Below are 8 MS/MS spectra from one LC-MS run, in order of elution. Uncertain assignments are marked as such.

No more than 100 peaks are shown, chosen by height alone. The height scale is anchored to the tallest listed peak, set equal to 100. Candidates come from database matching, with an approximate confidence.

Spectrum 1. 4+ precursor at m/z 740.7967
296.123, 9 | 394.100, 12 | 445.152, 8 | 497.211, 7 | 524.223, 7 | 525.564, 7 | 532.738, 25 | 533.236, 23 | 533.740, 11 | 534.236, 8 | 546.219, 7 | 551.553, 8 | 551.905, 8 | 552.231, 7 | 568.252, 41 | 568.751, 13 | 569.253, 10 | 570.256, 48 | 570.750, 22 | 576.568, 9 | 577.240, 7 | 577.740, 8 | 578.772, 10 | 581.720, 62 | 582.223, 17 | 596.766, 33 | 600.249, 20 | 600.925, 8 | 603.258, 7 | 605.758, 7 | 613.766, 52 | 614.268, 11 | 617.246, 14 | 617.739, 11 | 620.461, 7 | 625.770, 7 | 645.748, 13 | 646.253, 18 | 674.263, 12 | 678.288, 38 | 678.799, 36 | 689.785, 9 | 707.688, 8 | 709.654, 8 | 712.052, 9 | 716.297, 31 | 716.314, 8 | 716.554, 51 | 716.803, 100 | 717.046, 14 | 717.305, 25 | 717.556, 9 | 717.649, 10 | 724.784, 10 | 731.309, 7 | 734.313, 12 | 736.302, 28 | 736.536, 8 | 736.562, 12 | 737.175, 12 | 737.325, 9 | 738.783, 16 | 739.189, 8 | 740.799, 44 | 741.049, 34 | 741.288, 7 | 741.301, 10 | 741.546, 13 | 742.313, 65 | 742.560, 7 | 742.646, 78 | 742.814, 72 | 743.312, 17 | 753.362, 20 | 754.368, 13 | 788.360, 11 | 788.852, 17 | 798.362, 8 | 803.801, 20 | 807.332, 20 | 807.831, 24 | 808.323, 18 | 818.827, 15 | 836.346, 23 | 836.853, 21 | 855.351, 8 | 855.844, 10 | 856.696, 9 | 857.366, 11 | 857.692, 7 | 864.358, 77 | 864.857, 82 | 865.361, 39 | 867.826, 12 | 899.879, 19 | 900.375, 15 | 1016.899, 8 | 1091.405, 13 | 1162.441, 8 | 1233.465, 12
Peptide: S(+79.97)PEGPREEEAAGGEEESPDSSPHGEASR
Reliability: 90%
Alternatives: none
Fragment annotation: 296.123 is b3-H3PO4 | 394.100 is b3 | 445.152 is int GEEE | 497.211 is b9-H3PO4^2 | 532.738 is b10-H3PO4^2 | 533.236 is b10-H3PO4^2 isotope | 533.740 is b10-H3PO4^2 2nd isotope | 568.252 is b11-H3PO4^2 | 568.751 is b11-H3PO4^2 isotope | 569.253 is b11-H3PO4^2 2nd isotope | 570.256 is y11^2 | 576.568 is y17^3 | 581.720 is b10^2 | 582.223 is b10^2 isotope | 596.766 is b12-H3PO4^2 | 600.249 is y18^3 | 613.766 is y12^2 | 614.268 is y12^2 isotope | 617.246 is b11^2 | 645.748 is b12^2 | 646.253 is b12^2 isotope | 674.263 is b13^2 | 678.288 is y13^2 | 689.785 is b14-H3PO4^2 | 716.314 is precursor-H3PO4^4 | 734.313 is y14-NH3^2 | 736.302 is precursor-H2O^4 | 736.536 is precursor-NH3^4 | 738.783 is b14^2 | 740.799 is precursor^4 | 741.049 is precursor^4 isotope | 741.301 is precursor^4 2nd isotope | 741.546 is precursor^4 3rd isotope | 742.814 is y14^2 | 743.312 is y14^2 isotope | 753.362 is y7 | 754.368 is y7 isotope | 807.332 is y15^2 | 807.831 is y15^2 isotope | 818.827 is b16-H3PO4^2 | 855.351 is y17-H2O^2 | 855.844 is y17-NH3^2 | 864.358 is y17^2 | 864.857 is y17^2 isotope | 865.361 is y17^2 2nd isotope | 867.826 is b16^2 | 899.879 is y18^2 | 900.375 is y18^2 isotope | 1091.405 is b9 | 1162.441 is b10 | 1233.465 is b11

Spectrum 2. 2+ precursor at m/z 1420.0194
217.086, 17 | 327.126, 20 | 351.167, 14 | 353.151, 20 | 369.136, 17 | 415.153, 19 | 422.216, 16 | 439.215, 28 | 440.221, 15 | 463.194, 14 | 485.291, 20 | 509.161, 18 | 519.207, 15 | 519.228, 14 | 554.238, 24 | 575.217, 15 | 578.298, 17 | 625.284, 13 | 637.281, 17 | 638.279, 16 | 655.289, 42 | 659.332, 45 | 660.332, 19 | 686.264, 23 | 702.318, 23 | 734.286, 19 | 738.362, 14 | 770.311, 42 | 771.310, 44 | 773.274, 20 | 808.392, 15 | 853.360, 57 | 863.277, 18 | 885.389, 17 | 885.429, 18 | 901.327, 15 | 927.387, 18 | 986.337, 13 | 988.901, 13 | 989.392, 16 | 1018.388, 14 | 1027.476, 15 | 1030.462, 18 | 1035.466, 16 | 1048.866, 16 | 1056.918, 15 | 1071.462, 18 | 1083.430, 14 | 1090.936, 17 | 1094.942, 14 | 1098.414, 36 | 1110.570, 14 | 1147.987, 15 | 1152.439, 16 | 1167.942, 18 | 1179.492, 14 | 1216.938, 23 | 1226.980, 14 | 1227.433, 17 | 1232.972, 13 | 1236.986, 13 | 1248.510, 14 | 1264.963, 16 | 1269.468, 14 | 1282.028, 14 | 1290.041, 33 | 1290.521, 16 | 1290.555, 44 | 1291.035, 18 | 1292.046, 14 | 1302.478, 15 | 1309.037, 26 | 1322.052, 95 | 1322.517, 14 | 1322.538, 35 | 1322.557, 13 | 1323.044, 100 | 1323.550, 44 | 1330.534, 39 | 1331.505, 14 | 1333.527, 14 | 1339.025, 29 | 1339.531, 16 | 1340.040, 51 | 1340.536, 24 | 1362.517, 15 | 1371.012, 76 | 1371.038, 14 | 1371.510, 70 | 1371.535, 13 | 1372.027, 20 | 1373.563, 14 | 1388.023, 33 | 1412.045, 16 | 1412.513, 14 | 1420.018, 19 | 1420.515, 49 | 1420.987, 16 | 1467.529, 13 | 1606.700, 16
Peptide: GLM(+15.99)AGGRPEGQYS(+79.97)EDEDT(+79.97)DTDEYK
Reliability: 60%
Alternatives: GLM(+15.99)AGGRPEGQY(+79.97)SEDEDT(+79.97)DTDEYK (confidence 15%); GLM(+15.99)AGGRPEGQY(+79.97)S(+79.97)EDEDTDTDEYK (confidence 15%)
Too few site-determining ions to place the modification firmly.
Fragment annotation, assuming the first: 439.215 is y3 | 440.221 is y3 isotope | 554.238 is y4 | 637.281 is y5-H2O | 655.289 is y5 | 659.332 is b7 | 660.332 is b7 isotope | 738.362 is b8-H2O | 770.311 is y6 | 853.360 is y7-H3PO4 | 885.429 is b9 | 1216.938 is y20-H2O^2 | 1371.038 is precursor-H3PO4^2 | 1371.535 is precursor-H3PO4^2 isotope | 1372.027 is precursor-H3PO4^2 2nd isotope | 1420.018 is precursor^2 | 1420.515 is precursor^2 isotope

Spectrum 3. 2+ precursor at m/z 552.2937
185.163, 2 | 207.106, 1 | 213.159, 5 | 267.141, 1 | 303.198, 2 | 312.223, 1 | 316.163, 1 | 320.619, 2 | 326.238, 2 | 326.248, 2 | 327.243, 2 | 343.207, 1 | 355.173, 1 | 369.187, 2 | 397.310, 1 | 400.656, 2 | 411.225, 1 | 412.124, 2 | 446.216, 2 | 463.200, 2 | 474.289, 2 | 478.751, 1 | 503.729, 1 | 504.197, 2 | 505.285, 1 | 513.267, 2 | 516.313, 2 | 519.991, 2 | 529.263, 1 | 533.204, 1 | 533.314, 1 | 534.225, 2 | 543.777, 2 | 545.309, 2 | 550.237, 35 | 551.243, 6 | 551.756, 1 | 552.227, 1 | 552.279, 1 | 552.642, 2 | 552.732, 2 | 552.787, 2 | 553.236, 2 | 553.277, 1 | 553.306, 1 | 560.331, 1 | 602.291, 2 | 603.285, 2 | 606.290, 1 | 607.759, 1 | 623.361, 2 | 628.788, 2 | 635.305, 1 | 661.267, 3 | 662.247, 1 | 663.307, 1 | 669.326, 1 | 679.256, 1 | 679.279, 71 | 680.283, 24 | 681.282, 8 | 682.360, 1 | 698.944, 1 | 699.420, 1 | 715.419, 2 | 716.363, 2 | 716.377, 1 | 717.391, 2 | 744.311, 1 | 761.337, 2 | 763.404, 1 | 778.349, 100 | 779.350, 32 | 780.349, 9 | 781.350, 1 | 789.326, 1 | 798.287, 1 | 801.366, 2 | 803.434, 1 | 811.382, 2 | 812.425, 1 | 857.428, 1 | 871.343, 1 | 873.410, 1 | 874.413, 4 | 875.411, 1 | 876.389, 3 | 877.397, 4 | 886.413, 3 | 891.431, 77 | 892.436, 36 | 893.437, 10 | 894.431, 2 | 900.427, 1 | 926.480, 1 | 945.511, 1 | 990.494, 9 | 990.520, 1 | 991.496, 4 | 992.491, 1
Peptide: LVIVESC(+57.02)QR
Reliability: 95%
Alternatives: none
Fragment annotation: 185.163 is a2 | 213.159 is b2 | 326.248 is b3 | 446.216 is y7^2 | 463.200 is y3 | 533.204 is y4-NH3 | 543.777 is precursor-NH3^2 | 550.237 is y4 | 551.243 is y4 isotope | 661.267 is y5-H2O | 662.247 is y5-NH3 | 679.279 is y5 | 680.283 is y5 isotope | 681.282 is y5 2nd isotope | 778.349 is y6 | 779.350 is y6 isotope | 780.349 is y6 2nd isotope | 781.350 is y6 3rd isotope | 873.410 is y7-H2O | 874.413 is y7-NH3 | 875.411 is y7-NH3 isotope | 891.431 is y7 | 892.436 is y7 isotope | 893.437 is y7 2nd isotope | 990.494 is y8 | 991.496 is y8 isotope | 992.491 is y8 2nd isotope

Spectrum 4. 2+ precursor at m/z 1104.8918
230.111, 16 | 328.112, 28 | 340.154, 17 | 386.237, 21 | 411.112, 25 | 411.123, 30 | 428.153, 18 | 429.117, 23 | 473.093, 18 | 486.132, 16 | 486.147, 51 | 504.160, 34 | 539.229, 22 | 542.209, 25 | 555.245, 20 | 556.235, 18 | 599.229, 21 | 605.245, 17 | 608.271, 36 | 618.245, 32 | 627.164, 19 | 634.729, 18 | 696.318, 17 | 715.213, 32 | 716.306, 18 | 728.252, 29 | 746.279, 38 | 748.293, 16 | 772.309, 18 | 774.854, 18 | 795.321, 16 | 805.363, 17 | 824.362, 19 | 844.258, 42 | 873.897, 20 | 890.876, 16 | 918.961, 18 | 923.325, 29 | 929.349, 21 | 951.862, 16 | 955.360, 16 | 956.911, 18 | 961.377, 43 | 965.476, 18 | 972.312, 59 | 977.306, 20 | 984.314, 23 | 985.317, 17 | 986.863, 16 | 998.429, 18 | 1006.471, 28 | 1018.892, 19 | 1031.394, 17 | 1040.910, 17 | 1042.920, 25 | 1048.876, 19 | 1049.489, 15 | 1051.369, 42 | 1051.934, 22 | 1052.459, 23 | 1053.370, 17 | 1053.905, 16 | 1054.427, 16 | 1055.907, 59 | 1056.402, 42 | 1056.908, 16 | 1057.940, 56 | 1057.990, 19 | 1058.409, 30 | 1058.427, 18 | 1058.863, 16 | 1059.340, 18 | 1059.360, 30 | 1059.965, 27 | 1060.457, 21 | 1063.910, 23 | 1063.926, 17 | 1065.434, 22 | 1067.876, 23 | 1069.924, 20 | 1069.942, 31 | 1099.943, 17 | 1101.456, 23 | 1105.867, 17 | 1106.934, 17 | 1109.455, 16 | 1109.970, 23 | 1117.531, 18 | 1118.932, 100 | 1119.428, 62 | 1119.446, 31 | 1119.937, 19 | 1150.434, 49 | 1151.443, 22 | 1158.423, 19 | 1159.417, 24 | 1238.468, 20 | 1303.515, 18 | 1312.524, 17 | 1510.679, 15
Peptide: IHS(+79.97)NSSSEEVSQELES(+79.97)DDG
Reliability: 35%
Alternatives: IHSNS(+79.97)SSEEVSQELES(+79.97)DDG (confidence 25%); IHSNSS(+79.97)SEEVSQELES(+79.97)DDG (confidence 15%); IHSNSSS(+79.97)EEVSQELES(+79.97)DDG (confidence 15%)
Too few site-determining ions to place the modification firmly.
Fragment annotation, assuming the first: 473.093 is y4 | 504.160 is y5-H3PO4 | 608.271 is b6-H3PO4 | 715.213 is y6 | 746.279 is y7-H3PO4 | 795.321 is b14-H2O^2 | 824.362 is b8-H3PO4 | 844.258 is y7 | 961.377 is y9-H3PO4 | 972.312 is y8 | 1051.369 is b9 | 1052.459 is b10-H3PO4 | 1055.907 is precursor-H3PO4^2 | 1056.402 is precursor-H3PO4^2 isotope | 1056.908 is precursor-H3PO4^2 2nd isotope | 1059.360 is y9 | 1150.434 is b10 | 1151.443 is b10 isotope | 1158.423 is y10 | 1159.417 is y10 isotope

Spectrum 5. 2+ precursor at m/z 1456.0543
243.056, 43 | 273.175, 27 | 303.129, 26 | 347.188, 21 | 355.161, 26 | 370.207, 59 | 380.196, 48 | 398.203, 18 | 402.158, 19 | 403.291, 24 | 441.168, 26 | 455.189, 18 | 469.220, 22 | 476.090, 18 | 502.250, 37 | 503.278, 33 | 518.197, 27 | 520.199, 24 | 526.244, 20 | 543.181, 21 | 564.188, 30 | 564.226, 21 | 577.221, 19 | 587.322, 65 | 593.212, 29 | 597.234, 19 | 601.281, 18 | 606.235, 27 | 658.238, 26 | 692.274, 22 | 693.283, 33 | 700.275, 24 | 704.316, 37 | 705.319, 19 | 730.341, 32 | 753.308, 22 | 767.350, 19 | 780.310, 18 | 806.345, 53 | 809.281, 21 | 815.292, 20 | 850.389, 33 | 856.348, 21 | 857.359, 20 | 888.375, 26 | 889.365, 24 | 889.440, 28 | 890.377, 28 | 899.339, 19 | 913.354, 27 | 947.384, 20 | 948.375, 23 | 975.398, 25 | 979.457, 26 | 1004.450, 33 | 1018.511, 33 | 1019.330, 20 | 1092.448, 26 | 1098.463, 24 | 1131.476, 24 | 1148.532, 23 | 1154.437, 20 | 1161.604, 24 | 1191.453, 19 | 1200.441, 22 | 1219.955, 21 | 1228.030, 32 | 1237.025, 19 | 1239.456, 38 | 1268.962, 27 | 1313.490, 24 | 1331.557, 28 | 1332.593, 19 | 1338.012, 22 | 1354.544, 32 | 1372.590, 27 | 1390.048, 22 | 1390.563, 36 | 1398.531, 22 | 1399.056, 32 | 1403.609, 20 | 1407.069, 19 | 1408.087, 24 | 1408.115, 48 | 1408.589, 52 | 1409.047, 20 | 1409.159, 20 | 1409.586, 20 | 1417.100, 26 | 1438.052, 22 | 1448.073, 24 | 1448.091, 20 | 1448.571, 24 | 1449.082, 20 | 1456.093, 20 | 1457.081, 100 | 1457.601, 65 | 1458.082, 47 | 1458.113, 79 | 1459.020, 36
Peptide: SISQSSTDSYSSAASYTDSS(+79.97)DDETSPR
Reliability: 45%
Alternatives: SISQSSTDSYSSAASYTDS(+79.97)SDDETSPR (confidence 40%)
Too few site-determining ions to place the modification firmly.
Fragment annotation, assuming the first: 398.203 is b4-H2O | 704.316 is y6 | 705.319 is y6 isotope | 806.345 is b8 | 888.375 is y8-H3PO4 | 975.398 is y9-H3PO4 | 1191.453 is y11-H3PO4 | 1239.456 is y23-H2O^2 | 1354.544 is y12-H3PO4 | 1372.590 is b14 | 1407.069 is precursor-H3PO4^2

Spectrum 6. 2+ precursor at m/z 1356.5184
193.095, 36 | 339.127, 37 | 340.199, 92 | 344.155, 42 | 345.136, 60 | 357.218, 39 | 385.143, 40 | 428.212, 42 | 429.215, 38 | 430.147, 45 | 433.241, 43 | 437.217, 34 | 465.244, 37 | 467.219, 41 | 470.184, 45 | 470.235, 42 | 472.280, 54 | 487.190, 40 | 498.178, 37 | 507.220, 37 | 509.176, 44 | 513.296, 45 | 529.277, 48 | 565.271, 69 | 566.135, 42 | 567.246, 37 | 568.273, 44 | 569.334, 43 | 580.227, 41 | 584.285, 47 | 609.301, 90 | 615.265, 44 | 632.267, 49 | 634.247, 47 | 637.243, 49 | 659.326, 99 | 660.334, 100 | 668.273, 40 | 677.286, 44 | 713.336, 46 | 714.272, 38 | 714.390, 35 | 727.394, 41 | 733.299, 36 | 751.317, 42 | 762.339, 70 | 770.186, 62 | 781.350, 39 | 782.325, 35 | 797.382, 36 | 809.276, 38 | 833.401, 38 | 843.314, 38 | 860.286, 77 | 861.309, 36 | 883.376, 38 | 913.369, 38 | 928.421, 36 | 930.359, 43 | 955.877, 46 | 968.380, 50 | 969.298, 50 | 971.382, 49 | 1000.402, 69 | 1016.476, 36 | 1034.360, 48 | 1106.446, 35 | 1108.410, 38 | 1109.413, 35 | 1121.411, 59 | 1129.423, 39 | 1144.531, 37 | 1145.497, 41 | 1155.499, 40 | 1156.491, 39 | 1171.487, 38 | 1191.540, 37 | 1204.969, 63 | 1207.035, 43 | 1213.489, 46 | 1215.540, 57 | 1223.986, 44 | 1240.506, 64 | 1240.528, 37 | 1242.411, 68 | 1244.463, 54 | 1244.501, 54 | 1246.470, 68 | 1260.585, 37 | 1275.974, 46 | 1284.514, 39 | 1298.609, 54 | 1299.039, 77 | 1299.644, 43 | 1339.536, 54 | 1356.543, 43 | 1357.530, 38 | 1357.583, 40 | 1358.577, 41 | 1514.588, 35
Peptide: GLNTSQES(+79.97)DDDILDESSS(+79.97)PEGTQK
Reliability: 25%
Alternatives: GLNTS(+79.97)QESDDDILDESSS(+79.97)PEGTQK (confidence 20%); GLNTSQES(+79.97)DDDILDES(+79.97)SSPEGTQK (confidence 10%); GLNT(+79.97)SQESDDDILDESSS(+79.97)PEGTQK (confidence 10%)
Too few site-determining ions to place the modification firmly.
Fragment annotation, assuming the first: 433.241 is y4 | 659.326 is y6 | 913.369 is y8 | 1000.402 is y9 | 1129.423 is y10 | 1242.411 is b11 | 1244.463 is y11 | 1339.536 is y12-H2O

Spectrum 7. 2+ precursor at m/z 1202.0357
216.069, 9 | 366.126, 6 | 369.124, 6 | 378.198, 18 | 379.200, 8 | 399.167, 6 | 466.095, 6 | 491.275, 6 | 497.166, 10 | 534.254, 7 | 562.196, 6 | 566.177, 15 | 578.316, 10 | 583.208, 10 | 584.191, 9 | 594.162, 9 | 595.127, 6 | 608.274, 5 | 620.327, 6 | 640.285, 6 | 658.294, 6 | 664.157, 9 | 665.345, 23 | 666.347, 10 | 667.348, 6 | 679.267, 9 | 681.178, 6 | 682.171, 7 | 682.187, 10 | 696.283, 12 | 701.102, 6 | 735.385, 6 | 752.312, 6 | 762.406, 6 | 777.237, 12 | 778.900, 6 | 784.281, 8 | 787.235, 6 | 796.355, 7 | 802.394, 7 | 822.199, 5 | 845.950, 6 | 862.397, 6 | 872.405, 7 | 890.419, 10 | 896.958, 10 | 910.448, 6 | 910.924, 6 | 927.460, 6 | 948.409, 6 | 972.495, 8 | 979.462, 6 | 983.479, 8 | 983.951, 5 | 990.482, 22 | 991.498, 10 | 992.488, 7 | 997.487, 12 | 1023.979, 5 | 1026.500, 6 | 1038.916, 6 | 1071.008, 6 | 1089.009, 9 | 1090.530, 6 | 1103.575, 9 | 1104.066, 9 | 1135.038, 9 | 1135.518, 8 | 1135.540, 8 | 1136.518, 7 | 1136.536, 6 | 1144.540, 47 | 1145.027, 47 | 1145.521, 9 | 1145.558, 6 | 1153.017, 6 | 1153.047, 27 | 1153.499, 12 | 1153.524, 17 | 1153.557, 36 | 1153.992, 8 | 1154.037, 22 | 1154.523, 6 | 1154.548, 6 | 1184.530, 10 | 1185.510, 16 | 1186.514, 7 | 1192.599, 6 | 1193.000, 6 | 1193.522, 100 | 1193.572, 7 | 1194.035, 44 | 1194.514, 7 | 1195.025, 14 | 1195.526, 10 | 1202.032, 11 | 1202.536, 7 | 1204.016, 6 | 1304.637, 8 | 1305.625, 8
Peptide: QNS(+79.97)SDSISSLNSITSHSSIGSSK
Reliability: 85%
Alternatives: QNSS(+79.97)DSISSLNSITSHSSIGSSK (confidence 10%)
Too few site-determining ions to place the modification firmly.
Fragment annotation, assuming the first: 378.198 is y4 | 379.200 is y4 isotope | 399.167 is b4-H3PO4 | 491.275 is y5 | 578.316 is y6 | 594.162 is b5-H2O | 665.345 is y7 | 666.347 is y7 isotope | 667.348 is y7 2nd isotope | 681.178 is b6-H2O | 682.171 is b6-NH3 | 802.394 is y8 | 872.405 is y9-NH3 | 990.482 is y10 | 997.487 is y20^2 | 1089.009 is y22-H3PO4^2 | 1103.575 is y11 | 1153.047 is precursor-H3PO4^2 | 1153.557 is precursor-H3PO4^2 isotope | 1193.522 is precursor-NH3^2 | 1202.032 is precursor^2 | 1202.536 is precursor^2 isotope | 1304.637 is y13

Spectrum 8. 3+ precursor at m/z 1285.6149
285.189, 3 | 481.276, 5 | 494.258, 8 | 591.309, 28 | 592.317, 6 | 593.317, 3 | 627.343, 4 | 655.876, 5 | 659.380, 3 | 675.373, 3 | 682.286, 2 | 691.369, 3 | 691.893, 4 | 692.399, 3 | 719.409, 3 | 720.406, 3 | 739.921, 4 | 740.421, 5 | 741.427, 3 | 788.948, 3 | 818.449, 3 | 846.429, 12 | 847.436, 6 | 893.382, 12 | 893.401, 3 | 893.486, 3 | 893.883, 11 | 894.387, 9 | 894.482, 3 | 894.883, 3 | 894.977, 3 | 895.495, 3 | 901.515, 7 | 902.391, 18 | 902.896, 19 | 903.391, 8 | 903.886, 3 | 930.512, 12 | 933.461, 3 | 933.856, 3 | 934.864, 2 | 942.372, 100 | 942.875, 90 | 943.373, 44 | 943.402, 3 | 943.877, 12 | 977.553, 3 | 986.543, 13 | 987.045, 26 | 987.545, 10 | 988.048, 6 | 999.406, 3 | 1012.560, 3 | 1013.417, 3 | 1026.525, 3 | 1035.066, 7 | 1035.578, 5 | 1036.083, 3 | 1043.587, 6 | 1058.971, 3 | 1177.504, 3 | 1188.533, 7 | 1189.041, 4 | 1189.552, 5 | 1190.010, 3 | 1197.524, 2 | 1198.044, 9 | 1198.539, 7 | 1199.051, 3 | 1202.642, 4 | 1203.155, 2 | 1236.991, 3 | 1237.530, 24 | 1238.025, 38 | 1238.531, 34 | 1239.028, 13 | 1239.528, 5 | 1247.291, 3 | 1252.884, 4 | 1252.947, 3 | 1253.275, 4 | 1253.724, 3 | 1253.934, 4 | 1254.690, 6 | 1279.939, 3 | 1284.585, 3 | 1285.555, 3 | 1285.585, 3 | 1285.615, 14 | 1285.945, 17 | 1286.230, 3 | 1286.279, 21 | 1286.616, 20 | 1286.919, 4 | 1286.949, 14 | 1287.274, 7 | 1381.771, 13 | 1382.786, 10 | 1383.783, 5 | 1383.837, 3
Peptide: KPPGTPPPSALPLGAPPPDALPPGPT(+79.97)PEDS(+79.97)PSLETGSR
Reliability: 85%
Alternatives: none
Fragment annotation: 481.276 is b5 | 494.258 is int PPDAL | 591.309 is int PPPDAL | 592.317 is int PPPDAL isotope | 593.317 is int PPPDAL 2nd isotope | 655.876 is b14^2 | 675.373 is b7 | 739.921 is b16^2 | 740.421 is b16^2 isotope | 846.429 is y8 | 847.436 is y8 isotope | 893.382 is y17-H3PO4^2 | 893.883 is y17-H3PO4^2 isotope | 894.387 is y17-H3PO4^2 2nd isotope | 894.482 is b19^2 | 894.883 is y17-H3PO4^2 3rd isotope | 894.977 is b19^2 isotope | 930.512 is b10 | 933.856 is y17-NH3^2 | 942.372 is y17^2 | 942.875 is y17^2 isotope | 943.373 is y17^2 2nd isotope | 943.877 is y17^2 3rd isotope | 977.553 is b21-H2O^2 | 986.543 is b21^2 | 987.045 is b21^2 isotope | 987.545 is b21^2 2nd isotope | 988.048 is b21^2 3rd isotope | 1013.417 is y9 | 1035.066 is b22^2 | 1043.587 is b11 | 1188.533 is y23-H3PO4^2 | 1189.041 is y23-H3PO4^2 isotope | 1189.552 is y23-H3PO4^2 2nd isotope | 1237.530 is y23^2 | 1238.025 is y23^2 isotope | 1238.531 is y23^2 2nd isotope | 1239.028 is y23^2 3rd isotope | 1252.947 is precursor-H3PO4^3 | 1253.275 is precursor-H3PO4^3 isotope | 1253.724 is b13 | 1279.939 is precursor-NH3^3 | 1285.615 is precursor^3 | 1285.945 is precursor^3 isotope | 1286.279 is precursor^3 2nd isotope | 1286.616 is precursor^3 3rd isotope | 1381.771 is b15 | 1382.786 is b15 isotope | 1383.783 is b15 2nd isotope

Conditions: Sampled organism(s): Homo sapiens. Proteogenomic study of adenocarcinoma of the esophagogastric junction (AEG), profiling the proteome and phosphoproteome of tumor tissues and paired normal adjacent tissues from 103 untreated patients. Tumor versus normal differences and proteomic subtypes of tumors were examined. Digestion of the proteins employed trypsin. Instrument = autoflex.